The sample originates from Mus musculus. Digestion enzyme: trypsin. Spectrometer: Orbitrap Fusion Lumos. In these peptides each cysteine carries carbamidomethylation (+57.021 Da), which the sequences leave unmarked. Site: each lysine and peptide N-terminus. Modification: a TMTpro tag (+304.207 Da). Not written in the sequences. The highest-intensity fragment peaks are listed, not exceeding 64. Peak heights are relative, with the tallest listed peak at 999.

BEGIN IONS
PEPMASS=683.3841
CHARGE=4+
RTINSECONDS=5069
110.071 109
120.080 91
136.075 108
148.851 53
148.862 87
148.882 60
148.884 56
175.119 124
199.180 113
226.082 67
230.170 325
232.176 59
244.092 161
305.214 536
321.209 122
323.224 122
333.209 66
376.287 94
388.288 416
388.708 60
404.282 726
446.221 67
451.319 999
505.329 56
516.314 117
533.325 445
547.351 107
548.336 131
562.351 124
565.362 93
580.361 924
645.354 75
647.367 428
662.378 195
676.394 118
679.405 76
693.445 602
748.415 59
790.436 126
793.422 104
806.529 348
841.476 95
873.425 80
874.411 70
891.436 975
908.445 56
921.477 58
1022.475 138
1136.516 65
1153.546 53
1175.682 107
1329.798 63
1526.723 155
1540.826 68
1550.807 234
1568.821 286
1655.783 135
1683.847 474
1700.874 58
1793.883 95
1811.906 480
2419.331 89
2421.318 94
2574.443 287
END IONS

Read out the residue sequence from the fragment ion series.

The uncharged mass of the precursor at m/z 683.3841 (4+) is 2729.507 Da.

Start at 19.018 (water plus a proton) and follow the y series from the C-terminus:
y1 451.319: +432.301 = K(+304.21)
y2 580.361: +129.042 = E
y3 693.445: +113.084 = L/I
y4 806.529: +113.084 = L/I
MH+ exceeds the last y ion by 1923.99, corresponding to unidentified residues

b series, reading in from the N-terminus, initial value a proton (1.007):
b1 404.282: +403.275 = V with the terminal +304.21
b2 533.325: +129.043 = E
b3 647.367: +114.042 = N
b5 891.436: +244.069 = a gap that could be D + E, or M(+15.99) + P
b6 1022.475: +131.039 = M
b7 1136.516: +114.041 = N
b8 1568.821: +432.305 = K(+304.21)
b9 1683.847: +115.026 = D
b10 1811.906: +128.059 = Q

Joining the ladders at b 1811.906 and y 806.529: 113.09 = L/I

Result: VEN<gap 244.069>MNKDQLLLEK, incomplete where a mass is shown. Mass does not tell L from I, so L stands for either.

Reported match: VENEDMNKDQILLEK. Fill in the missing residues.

244.069: ED, 244.070 by calculation
Peptide mass: 2729.509 Da (calculated).

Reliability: very strong, 99%
Fragment assignments: int(EN-18) (226.08); int(EN) (244.09); whole tag (305.21); a1 (376.29); b1 (404.28); y1 (451.32); a2 (505.33); b2 (533.33); int(NK) (547.35); int(KD) (548.34); y2-18 (562.35); y2 (580.36); b3 (647.37); int(NKD) (662.38); int(KDQ) (676.39); y3 (693.45); int(NKDQ) (790.44); int(DMNK) (793.42); y4 (806.53); b5-18 (873.43); b5-17 (874.41); b5 (891.44); b6 (1022.48); b7 (1136.52); a8 (1540.83); b8-18 (1550.81); b8 (1568.82); b9 (1683.85); b10-18 (1793.88); b10 (1811.91)